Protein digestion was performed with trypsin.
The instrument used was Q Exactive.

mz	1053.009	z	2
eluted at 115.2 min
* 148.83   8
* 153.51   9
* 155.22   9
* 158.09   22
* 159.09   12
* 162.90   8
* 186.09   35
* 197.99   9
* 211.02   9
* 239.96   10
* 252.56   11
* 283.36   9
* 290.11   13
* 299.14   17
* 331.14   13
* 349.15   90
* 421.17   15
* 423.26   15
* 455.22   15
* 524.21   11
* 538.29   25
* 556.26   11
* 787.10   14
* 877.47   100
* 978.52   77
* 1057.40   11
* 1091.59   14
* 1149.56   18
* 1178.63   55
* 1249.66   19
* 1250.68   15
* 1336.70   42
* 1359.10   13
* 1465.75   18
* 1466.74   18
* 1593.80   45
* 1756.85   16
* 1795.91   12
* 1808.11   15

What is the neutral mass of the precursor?
2104.003 Da. Working: subtract the proton mass 1.00728 from the m/z, then multiply by 2.

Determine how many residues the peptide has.
Its length is 19 residues.

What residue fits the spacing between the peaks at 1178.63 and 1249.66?
Difference 71.03, in line with alanine (A) (residue mass 71.04).

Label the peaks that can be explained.
  423.26 y3 +LYK
  538.29 y4 +D
  877.47 y7 +PLE
  978.52 y8 +T
  1091.59 y9 +I
  1178.63 y10 +S
  1249.66 y11 +A
  1336.70 y12 +S
  1465.75 y13 +E
  1593.80 y15 +GA
  1756.85 y16 +Y
  186.09 b2 +NA
  349.15 b3 +Y
  331.14 b3-18
  158.09 a2
  421.17 int. YGAE
  455.22 int. PLED

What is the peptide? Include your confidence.
* NAYYGAESASITPLEDLYK [99%]

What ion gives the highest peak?
The signal at m/z 877.47 corresponds to y7, namely the last 7 residues (PLEDLYK), charge 1+.

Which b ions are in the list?
b2 and b3.